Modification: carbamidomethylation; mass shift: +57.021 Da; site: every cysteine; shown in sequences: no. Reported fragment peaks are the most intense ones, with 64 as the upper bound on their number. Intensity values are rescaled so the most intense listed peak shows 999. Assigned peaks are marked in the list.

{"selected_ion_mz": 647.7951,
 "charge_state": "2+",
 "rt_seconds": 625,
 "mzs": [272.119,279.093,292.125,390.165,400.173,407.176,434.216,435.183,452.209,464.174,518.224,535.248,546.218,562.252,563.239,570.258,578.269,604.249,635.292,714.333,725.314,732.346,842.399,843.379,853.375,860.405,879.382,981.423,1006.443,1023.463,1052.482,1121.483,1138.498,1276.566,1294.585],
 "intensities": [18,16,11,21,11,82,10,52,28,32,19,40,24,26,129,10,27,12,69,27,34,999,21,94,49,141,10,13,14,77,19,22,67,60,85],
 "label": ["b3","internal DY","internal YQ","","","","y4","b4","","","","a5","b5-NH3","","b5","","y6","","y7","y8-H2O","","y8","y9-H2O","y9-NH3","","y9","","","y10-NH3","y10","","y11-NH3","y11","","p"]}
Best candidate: GVDYQPGGSSEAK
Confidence: confident
PTMs: none | Formula: C54H83N15O22 | Monoisotopic mass: 1293.5837 Da | Matched intensity: 82% | Protein match: 1,3-beta-glucanosyltransferase (PDIGIT_LOCUS5878, A0A9W4UDD3) | Protein positions: 52-64 | Species: Periconia digitata | Order taken from the database: G1-V2, G8-S9, S10-K13

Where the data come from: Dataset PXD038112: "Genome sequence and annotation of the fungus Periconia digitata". The biological source of the sample is Periconia digitata. Sample conditions: strain: Y3 (CNCM I-4278); material: mycelium. Digestion enzyme: trypsin. Note that the instrument was timsTOF Pro.